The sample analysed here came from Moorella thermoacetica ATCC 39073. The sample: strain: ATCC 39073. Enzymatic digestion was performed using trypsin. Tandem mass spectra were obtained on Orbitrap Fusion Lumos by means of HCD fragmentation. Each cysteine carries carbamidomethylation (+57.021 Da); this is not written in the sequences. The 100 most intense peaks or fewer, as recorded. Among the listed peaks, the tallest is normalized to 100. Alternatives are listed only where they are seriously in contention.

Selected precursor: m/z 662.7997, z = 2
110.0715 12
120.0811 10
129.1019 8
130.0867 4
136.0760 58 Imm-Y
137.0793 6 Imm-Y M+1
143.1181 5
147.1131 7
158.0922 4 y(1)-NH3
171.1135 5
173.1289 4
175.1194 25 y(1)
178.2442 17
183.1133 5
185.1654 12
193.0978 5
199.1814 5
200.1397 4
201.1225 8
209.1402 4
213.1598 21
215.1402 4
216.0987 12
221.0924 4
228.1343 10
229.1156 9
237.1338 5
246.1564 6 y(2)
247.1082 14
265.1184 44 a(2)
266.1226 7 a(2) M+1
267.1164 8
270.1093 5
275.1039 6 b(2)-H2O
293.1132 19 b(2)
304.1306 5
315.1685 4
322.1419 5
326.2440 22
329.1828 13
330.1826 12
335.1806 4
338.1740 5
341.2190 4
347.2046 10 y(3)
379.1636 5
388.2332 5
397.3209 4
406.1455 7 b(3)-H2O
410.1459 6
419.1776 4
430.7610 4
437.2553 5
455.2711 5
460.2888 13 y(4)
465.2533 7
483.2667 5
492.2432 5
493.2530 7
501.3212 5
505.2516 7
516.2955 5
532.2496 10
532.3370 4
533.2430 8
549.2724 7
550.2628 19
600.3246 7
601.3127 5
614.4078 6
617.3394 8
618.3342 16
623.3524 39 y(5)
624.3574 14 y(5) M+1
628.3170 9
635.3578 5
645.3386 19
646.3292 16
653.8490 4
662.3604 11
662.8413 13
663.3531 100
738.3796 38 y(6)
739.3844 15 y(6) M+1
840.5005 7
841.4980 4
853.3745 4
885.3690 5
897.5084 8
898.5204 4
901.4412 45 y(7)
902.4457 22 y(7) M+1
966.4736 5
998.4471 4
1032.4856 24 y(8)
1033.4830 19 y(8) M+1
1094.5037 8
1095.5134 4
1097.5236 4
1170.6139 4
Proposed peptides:
1) EYMYDYLTAR [near certain]
Chemical formula: C60H85N13O19S
Theoretical neutral mass: 1323.5805 Da
Matched intensity: 38%
Bond coverage: 8 of 9
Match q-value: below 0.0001
Neutral mass: 1323.585 Da
Order not fixed by the main ion series: E1-Y2